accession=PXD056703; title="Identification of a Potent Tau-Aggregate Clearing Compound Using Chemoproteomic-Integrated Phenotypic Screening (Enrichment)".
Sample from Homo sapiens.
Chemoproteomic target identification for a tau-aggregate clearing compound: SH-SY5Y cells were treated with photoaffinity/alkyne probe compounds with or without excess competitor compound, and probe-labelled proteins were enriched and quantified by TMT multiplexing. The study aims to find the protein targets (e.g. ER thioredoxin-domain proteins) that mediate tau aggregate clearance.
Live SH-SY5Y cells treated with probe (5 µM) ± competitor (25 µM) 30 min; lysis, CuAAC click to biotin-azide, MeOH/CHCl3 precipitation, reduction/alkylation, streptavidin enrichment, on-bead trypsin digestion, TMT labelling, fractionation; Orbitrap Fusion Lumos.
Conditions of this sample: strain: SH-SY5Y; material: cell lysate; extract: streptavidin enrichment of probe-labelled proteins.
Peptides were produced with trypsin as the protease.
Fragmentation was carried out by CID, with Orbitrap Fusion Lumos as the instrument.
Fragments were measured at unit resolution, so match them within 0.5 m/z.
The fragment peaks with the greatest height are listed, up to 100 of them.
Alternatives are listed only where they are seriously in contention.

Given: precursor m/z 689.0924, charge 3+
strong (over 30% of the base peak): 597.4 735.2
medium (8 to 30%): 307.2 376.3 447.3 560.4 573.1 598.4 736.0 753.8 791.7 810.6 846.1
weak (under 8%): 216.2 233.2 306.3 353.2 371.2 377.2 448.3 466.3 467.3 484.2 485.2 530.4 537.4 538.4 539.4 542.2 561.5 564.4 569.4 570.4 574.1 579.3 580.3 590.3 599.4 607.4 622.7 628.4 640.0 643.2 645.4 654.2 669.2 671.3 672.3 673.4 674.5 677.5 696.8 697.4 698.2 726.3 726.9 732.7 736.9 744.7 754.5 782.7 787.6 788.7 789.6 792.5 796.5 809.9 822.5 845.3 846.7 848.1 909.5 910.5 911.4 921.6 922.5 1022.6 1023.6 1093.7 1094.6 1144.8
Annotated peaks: y1 (376.3), y2 (447.3), y3 (560.4), y8 2+ (573.1), y11 2+ (735.2), y12 2+ (791.7), b3 (371.2), b4 (484.2), b5 (597.4), b8 (921.6), b13 2+ (753.8), b14 2+ (809.9), b4-H2O (466.3), b5-H2O (579.3), b5-NH3 (580.3), y1 isotope (377.2), y2 isotope (448.3), b4-H2O isotope (467.3), b4 isotope (485.2), y3 isotope (561.5), b5 isotope (598.4), b8 isotope (922.5)
Best hit: EQLIIPQVPLFNILAK(tmt) [99%]
Bond coverage: 7 of 15
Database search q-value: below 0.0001
Protein match: Ubiquitin carboxyl-terminal hydrolase 39 (USP39, Q53GS9)
Protein positions: 406-421
Order not fixed by the main ion series: E1-L3, P6-V8, P9-I13